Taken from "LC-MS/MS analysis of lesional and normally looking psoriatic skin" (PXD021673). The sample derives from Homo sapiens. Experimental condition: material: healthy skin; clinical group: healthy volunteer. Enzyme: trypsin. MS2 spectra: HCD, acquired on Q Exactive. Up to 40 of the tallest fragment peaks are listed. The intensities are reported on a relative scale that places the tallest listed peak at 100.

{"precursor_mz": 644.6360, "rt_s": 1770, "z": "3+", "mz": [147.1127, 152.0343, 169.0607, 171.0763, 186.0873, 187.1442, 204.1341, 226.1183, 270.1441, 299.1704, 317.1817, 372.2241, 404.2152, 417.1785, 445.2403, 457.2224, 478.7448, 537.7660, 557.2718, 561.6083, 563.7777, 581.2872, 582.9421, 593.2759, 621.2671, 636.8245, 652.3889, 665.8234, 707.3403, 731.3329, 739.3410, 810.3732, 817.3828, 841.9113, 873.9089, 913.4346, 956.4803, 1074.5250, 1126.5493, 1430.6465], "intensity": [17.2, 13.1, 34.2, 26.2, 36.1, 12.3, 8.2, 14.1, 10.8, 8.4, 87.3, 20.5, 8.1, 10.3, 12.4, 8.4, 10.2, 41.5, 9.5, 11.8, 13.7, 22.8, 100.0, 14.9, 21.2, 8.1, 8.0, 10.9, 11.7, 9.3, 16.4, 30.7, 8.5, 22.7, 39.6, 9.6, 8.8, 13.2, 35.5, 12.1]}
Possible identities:
- GQP(+15.99)GVM(+15.99)GFP(+15.99)GPKGNDGAP(+15.99)GK [moderate]
Observed mass: 1930.886 Da
Fragment ions: 147.1127 = y1, 169.0607 = b2-NH3, 171.0763 = internal-P(+15.99)G, 186.0873 = b2, 204.1341 = y2, 270.1441 = internal-P(+15.99)GV, 299.1704 = y3-H2O, 317.1817 = y3, 417.1785 = internal-P(+15.99)GVM(+15.99), 445.2403 = y5, 478.7448 = y10++, 563.7777 = y12++, 582.9421 = y18+++, 621.2671 = internal-P(+15.99)GVM(+15.99)GF, 665.8234 = y14++, 707.3403 = y15-CH4SO++, 731.3329 = y8, 739.3410 = y15++, 817.3828 = y17++, 841.9113 = y18-CH4SO++, 873.9089 = y18++, 956.4803 = y10, 1126.5493 = y12